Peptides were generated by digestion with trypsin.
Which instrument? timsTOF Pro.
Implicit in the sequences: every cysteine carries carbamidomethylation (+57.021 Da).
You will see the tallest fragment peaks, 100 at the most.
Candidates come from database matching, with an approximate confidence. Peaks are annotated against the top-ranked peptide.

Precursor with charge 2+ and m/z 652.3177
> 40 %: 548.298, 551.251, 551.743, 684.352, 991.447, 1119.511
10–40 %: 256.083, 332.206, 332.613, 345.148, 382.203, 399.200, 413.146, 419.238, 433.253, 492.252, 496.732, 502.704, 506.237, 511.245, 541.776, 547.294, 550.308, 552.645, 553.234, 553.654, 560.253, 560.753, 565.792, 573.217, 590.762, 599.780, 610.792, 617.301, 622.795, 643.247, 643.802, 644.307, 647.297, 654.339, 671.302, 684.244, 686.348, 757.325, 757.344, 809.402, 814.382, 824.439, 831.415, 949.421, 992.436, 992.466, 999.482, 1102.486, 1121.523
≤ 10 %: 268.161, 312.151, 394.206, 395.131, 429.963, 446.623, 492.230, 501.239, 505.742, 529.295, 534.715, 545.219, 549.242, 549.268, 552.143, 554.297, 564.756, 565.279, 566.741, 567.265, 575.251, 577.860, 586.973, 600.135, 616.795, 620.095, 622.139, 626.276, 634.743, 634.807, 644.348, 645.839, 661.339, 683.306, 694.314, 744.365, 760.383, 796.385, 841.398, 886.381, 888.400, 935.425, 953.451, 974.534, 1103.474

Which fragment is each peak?
419.238 y3 +LMR | 547.294 y4 +Q | 684.352 y5 +H | 831.415 y6 +F | 991.447 y7 +C | 1119.511 y8 +Q | 560.253 y8++ | 616.795 y9++ +L | 757.344 b6 | 814.382 y6-NH3 | 1102.486 y8-NH3 | 551.743 y8-NH3++ | 643.802 p-NH3++ | 549.242 LQCF internal | 573.217 QCFH internal | 560.753 y8++ isotope | 644.307 p-NH3++ isotope

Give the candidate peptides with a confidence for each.
ALQCFHQLMR - high, 99%

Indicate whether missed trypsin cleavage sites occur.
None were missed.

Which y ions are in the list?
y3, y4, y5, y6, y7, y8 and y9.

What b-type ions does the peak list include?
b6.